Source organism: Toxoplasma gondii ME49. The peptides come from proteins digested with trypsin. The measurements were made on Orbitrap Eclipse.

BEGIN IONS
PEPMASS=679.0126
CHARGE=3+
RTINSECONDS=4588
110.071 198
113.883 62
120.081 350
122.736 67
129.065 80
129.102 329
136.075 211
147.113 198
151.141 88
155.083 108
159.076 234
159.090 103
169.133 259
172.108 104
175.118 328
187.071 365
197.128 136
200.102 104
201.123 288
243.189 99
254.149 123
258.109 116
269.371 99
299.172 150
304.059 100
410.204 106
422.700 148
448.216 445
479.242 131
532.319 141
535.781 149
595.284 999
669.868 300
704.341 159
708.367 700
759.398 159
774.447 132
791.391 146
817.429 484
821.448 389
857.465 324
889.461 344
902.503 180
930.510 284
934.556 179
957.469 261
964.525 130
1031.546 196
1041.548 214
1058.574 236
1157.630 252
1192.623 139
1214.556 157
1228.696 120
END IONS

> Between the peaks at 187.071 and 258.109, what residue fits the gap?
A difference of 71.038 is observed; it matches alanine (A), residue mass 71.037.

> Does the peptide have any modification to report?
Affirmative: oxidation on M9.

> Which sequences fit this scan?
DAAPVGGKM[Oxidation]EELLIFGSER [99%]

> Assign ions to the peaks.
{"y1 +R": 175.118, "y4 +GSE": 448.216, "y5 +F": 595.284, "y6 +I": 708.367, "y7 +L": 821.448, "y10 +EEL": 1192.623, "y14 2+": 791.391, "y16 2+ +PV": 889.461, "b2 +DA": 187.071, "b3 +A": 258.109, "b12": 1214.556, "y14-CH4SO 2+": 759.398, "y16-CH4SO 2+": 857.465, "a2": 159.076, "internal PVG": 254.149, "imm(F)": 120.081}

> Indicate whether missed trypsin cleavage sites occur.
The missed-cleavage count is 1, with no cut after K8.

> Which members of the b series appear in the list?
b2, b3 and b12.

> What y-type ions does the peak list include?
y1, y4, y5, y6, y7, y10, y14 and y16.

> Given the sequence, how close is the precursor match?
The calculated m/z comes out at 679.0103, for an error of +3.3 ppm.